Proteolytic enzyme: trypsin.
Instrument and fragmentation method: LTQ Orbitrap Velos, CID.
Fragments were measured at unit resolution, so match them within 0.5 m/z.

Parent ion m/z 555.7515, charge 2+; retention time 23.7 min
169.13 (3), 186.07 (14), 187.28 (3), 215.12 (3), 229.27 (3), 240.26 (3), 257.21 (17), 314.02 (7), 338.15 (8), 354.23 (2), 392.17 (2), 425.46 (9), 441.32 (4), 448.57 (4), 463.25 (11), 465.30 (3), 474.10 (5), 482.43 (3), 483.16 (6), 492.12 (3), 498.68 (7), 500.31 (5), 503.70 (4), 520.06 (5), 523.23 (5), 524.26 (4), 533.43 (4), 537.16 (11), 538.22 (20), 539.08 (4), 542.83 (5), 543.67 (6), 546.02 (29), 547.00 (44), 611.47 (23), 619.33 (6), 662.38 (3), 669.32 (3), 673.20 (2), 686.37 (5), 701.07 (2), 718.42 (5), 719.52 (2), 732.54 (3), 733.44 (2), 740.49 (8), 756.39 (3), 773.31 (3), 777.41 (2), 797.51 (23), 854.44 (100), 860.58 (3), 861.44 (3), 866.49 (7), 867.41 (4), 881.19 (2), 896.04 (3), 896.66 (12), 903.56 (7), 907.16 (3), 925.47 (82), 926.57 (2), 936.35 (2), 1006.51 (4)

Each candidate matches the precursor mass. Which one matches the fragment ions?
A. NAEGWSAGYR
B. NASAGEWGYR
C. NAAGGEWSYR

C; NAAGGEWSYR.

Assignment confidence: confident
Ions assigned: b2-NH3 (169.13), b2 (186.07), a3 (229.27), b3-NH3 (240.26), b3 (257.21), y2 (338.15), b5-NH3 (354.23), y3 (425.46), y8 2+ (463.25), b6-NH3 (483.16), b6 (500.31), precursor-H2O 2+ (547.00), y4 (611.47), b7-NH3 (669.32), b7 (686.37), y5 (740.49), b8-NH3 (756.39), b8 (773.31), y6 (797.51), y7 (854.44), y8 (925.47), y8 isotope (926.57), b9 (936.35)